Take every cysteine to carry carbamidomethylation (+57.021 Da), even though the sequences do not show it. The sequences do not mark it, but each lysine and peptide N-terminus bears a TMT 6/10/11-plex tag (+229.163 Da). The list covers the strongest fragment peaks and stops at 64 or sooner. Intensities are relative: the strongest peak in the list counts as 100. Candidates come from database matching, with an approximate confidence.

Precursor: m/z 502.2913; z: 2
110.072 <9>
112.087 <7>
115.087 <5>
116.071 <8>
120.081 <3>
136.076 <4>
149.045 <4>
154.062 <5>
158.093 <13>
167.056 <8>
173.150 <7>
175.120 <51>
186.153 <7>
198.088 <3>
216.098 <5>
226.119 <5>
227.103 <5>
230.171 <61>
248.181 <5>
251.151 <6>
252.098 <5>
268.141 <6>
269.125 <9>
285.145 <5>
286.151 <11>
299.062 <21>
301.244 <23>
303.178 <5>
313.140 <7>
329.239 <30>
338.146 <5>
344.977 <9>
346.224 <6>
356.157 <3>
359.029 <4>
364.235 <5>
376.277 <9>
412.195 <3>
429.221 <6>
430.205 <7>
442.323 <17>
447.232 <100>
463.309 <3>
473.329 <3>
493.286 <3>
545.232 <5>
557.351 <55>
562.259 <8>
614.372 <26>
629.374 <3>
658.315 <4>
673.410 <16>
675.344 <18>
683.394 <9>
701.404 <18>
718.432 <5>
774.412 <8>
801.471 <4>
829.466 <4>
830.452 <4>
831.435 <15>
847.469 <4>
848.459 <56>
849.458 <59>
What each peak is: 175.120 = y1 +R, 303.178 = y2 +Q, 447.232 = y4 +GS, 562.259 = y5 +N[Deamidated], 675.344 = y6 +L, 329.239 = b1 +V, 442.323 = b2 +L, 557.351 = b3 +N[Deamidated], 614.372 = b4 +G, 701.404 = b5 +S, 829.466 = b6 +Q, 158.093 = y1-NH3, 286.151 = y2-NH3, 429.221 = y4-H2O, 430.205 = y4-NH3, 545.232 = y5-NH3, 658.315 = y6-NH3, 683.394 = b5-H2O, 301.244 = a1, 673.410 = a5, 801.471 = a6, 493.286 = precursor-H2O++, 198.088 = internal SQ-H2O, 216.098 = internal SQ, 112.087 = imm. R-NH3, 230.171 = cleaved tag
Best candidate: VLN[Deamidated]GSQR
Chance of being right: 99%
Also possible: nothing close
Mods: deamidation on N3 | Calculated monoisotopic mass: 1002.5661 Da | Share of listed intensity explained: 60% | Source protein: Prolyl 3-hydroxylase 1 (P3h1, Q3V1T4) | Residues: 468-474 | Organism: Mus musculus | Precursor neutral mass: 1002.568 Da | Residues the ladder does not order: none

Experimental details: The sample comes from Mus musculus. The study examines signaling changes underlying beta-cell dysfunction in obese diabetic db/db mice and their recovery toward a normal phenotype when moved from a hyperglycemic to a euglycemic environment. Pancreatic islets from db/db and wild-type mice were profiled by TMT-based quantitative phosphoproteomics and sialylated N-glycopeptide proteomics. Conditions of this sample: strain: C57BL/6J; material: pancreatic islets.